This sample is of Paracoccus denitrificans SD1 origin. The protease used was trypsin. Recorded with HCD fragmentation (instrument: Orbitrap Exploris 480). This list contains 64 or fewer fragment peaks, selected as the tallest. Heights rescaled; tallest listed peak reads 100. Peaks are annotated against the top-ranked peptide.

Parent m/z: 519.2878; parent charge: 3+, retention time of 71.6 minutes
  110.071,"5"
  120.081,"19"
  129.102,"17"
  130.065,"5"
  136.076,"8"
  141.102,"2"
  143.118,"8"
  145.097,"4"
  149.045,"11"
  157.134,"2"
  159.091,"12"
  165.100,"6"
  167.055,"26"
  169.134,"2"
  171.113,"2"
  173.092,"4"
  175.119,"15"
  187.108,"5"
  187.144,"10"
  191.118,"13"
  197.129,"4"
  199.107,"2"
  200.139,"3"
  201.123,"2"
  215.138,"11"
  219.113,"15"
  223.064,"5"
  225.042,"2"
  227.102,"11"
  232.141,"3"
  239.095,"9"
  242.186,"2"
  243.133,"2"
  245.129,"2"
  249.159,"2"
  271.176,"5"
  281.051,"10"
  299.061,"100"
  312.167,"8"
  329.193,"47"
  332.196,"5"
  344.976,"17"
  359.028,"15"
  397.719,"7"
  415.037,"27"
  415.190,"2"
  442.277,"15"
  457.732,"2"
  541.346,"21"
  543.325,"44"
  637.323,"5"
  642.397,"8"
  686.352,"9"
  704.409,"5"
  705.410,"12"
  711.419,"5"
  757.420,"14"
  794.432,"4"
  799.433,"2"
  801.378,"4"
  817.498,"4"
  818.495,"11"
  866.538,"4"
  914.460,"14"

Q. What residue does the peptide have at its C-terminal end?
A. Arginine [R].

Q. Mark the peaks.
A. 175.119 is y1; 232.141 is y2; 329.193 is y3; 165.100 is y3++; 442.277 is y4; 543.325 is y5; 642.397 is y6; 757.420 is y7; 242.186 is b2; 686.352 is b5; 799.433 is b6; 914.460 is b7; 457.732 is b7++; 312.167 is y3-NH3; 159.091 is immonium W

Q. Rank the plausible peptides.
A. LKEEWLDVTLPGR
Chance of being right: 0.99